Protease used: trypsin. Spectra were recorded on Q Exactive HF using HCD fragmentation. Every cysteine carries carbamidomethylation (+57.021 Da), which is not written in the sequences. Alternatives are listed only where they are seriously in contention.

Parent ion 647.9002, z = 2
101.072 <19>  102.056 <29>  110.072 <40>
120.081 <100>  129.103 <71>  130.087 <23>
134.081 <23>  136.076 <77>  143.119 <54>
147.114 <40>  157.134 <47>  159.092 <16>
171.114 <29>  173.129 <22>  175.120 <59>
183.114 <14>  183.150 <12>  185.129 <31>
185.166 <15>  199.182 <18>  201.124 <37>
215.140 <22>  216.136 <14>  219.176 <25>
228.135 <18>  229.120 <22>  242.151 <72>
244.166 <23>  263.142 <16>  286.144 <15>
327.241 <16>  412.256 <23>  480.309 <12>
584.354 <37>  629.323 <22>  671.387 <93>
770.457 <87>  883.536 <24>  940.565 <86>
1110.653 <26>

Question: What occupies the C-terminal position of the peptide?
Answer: Residue: arginine (R).

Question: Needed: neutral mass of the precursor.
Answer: 1293.786 Da, found by subtracting 1.00728 from the m/z and multiplying the difference by 2.

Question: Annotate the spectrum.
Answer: 175.120 is y(1) | 584.354 is y(5) | 671.387 is y(6) | 770.457 is y(7) | 883.536 is y(8) | 940.565 is y(9) | 185.129 is b(2) | 242.151 is b(3) | 412.256 is b(5) | 157.134 is a(2) | 143.119 is internal-LG-CO | 171.114 is internal-LG | 228.135 is internal-GLG | 101.072 is imm. Q

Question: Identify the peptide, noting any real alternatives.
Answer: ALGLGLVSPAQLR
Match probability: 0.99

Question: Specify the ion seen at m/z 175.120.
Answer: The m/z 175.120 peak is y(1), meaning the last residue (R), charge 1+.